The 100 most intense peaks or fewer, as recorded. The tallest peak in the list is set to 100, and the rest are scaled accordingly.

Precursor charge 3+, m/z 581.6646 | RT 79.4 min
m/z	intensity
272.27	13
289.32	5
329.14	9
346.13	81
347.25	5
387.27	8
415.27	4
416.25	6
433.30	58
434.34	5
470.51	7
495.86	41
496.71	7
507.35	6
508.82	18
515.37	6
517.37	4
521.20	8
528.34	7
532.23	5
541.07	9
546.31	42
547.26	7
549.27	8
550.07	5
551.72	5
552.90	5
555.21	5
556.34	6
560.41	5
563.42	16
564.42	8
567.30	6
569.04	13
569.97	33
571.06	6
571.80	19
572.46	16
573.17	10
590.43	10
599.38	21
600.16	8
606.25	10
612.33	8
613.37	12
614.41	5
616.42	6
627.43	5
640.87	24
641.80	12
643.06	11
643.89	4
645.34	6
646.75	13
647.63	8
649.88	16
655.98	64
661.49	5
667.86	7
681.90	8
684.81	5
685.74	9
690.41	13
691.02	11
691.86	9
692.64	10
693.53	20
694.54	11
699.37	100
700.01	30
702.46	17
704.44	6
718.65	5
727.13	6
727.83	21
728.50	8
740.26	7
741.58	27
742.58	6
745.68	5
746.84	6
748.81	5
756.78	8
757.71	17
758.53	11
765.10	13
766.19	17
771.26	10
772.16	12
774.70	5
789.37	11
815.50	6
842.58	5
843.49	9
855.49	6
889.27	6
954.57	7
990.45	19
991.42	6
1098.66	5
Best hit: TINDKGLIVSGVLSGNR (almost certain)
Modifications: none
Calculated monoisotopic mass: 1741.9686 Da
Mass error: +1.9 ppm
Matched intensity: 42%
Cleavages seen: 11 of 16
Precursor neutral mass: 1741.972 Da
Residues whose order the peaks leave open: T1-I2, D4-K5, G6-I8, N16-R17
Labelled peaks:
  289.32 y2
  329.14 b3
  346.13 y3
  415.27 y4-H2O
  433.30 y4
  434.34 y4 13C
  521.20 b10^2
  528.34 y5-H2O
  541.07 b11-H2O^2
  546.31 y5
  547.26 y5 13C
  572.46 b5
  590.43 b12-H2O^2
  599.38 b12^2
  612.33 b6-NH3
  627.43 y6-H2O
  645.34 y6
  655.98 b13^2
  699.37 b14^2
  702.46 y7
  727.83 b15^2
  765.10 y15^2
  789.37 y8
  855.49 b8
  954.57 b9
  1098.66 b11

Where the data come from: Protein cleavage by trypsin. Peptides were fragmented with CID and the spectra were recorded on LTQ Orbitrap. The fragment scans are low resolution (about ±0.5 m/z).